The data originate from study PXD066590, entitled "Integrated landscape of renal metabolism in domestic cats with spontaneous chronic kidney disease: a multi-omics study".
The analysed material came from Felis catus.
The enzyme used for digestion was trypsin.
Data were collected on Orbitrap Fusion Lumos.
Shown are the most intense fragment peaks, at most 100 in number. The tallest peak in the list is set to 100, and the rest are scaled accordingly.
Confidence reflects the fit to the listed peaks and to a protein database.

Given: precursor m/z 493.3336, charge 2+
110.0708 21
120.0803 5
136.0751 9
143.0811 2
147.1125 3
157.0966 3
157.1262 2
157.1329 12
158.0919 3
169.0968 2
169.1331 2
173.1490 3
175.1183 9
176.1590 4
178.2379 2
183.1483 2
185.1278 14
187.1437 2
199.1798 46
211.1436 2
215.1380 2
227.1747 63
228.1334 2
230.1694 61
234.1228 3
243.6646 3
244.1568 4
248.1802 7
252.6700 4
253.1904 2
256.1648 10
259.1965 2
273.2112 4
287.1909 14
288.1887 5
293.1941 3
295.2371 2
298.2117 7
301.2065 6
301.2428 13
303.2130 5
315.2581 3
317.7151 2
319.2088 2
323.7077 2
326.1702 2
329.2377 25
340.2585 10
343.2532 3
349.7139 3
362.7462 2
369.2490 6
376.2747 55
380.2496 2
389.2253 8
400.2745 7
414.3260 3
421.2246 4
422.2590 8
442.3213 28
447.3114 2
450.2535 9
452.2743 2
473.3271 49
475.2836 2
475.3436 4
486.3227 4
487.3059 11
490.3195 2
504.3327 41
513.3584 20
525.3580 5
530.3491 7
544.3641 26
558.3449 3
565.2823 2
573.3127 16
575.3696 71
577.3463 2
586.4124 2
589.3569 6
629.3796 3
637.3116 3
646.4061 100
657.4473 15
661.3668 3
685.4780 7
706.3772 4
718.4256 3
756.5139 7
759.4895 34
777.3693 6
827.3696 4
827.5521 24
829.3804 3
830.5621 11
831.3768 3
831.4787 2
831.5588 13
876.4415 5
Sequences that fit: {"LLIAAQK[+229.1629]": "95%"}
Mods: a TMT 6/10/11-plex tag on K7 | Backbone bonds with an ion: 5 of 6 | Source protein: Erlin (ERLIN2, A0ABI7YK97) | Residues: 247-253 | Neutral mass: 984.653 Da
Ions assigned: {"y1": 376.27, "y2": 504.33, "y3": 575.37, "y4": 646.41, "y4++": 323.71, "y5": 759.49, "y5++": 380.25, "b2": 227.17, "b3": 340.26, "y2-H2O": 486.32, "y2-NH3": 487.31, "y3-NH3": 558.34, "y4-NH3": 629.38, "a2": 199.18, "internal AA": 143.08, "internal IA-CO": 157.13, "internal IA": 185.13, "internal IAA": 256.16, "internal LIA": 298.21, "internal LIAA": 369.25, "whole tag": 230.17}